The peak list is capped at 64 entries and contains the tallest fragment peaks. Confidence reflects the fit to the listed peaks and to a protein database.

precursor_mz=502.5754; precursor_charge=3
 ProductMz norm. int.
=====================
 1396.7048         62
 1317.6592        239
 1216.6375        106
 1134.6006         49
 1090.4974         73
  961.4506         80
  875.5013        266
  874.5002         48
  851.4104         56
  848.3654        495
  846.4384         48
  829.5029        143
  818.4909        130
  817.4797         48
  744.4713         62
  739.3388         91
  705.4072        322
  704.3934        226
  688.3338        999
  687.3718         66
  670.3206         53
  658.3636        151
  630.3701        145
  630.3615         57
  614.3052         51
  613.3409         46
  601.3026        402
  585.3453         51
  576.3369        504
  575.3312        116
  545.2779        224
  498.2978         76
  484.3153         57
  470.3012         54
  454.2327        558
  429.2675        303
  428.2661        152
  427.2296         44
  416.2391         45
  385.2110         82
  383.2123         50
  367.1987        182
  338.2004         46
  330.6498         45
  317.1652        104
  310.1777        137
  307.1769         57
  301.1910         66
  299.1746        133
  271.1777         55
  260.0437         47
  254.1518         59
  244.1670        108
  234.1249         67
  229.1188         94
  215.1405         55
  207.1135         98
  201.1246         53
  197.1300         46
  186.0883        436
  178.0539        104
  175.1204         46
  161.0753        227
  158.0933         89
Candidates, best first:
- [Carbamidomethyl]-MKVELC[Carbamidomethyl]SFSGYK [toss-up, 50%]
- MK[Carbamidomethyl]VELC[Carbamidomethyl]SFSGYK [long shot, 30%]
- M[Carbamidomethyl]KVELC[Carbamidomethyl]SFSGYK [long shot, 10%]
These differ only in where the modification sits.
Precursor neutral mass: 1504.704 Da
Peak assignments (best match): 310.1777 = y2, 367.1987 = y3, 454.2327 = y4, 601.3026 = y5, 688.3338 = y6, 848.3654 = y7, 961.4506 = y8, 1090.4974 = y9, 1317.6592 = y11, 317.1652 = b2, 416.2391 = b3, 545.2779 = b4, 658.3636 = b5, 670.3206 = y6-H2O, 161.0753 = a1, 630.3701 = a5, 201.1246 = int. VE-CO, 229.1188 = int. VE, 470.3012 = int. KVEL

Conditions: The sample was prepared from Homo sapiens. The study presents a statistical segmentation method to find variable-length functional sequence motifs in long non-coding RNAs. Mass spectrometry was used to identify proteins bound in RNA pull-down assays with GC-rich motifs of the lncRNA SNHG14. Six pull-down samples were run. Protein digestion was performed with trypsin. Data were collected on Orbitrap Exploris 480. Note that fragments of known charge are reported as if singly charged.